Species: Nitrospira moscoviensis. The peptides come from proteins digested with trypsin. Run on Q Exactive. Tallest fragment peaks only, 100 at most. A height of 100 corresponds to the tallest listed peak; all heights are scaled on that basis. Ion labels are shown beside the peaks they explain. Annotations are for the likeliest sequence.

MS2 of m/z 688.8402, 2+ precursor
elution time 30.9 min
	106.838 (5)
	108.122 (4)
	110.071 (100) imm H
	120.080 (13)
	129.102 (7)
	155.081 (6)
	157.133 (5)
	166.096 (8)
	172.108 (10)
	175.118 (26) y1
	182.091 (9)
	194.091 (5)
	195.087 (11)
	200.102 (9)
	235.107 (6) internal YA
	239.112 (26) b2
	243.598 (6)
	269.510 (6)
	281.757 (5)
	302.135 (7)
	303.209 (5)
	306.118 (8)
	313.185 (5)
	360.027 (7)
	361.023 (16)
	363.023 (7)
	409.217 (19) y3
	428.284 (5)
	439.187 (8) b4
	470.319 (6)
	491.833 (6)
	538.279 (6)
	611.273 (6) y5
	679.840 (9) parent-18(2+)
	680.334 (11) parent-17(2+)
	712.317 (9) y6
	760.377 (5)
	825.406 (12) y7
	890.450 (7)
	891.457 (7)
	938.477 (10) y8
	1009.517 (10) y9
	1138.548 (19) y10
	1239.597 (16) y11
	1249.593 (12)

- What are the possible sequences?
  HTEAIITSDYAR (confidence 99%)

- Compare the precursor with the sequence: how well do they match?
  The calculated m/z is 688.8439, so the error is -5.3 ppm.

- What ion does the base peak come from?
  Peak m/z 110.071 -> imm H: the immonium ion of histidine.

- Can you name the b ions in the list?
  b2 and b4.

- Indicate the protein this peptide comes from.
  Gamma-glutamyl phosphate reductase (proA, A0A0K2GFW8), residues 360 to 371.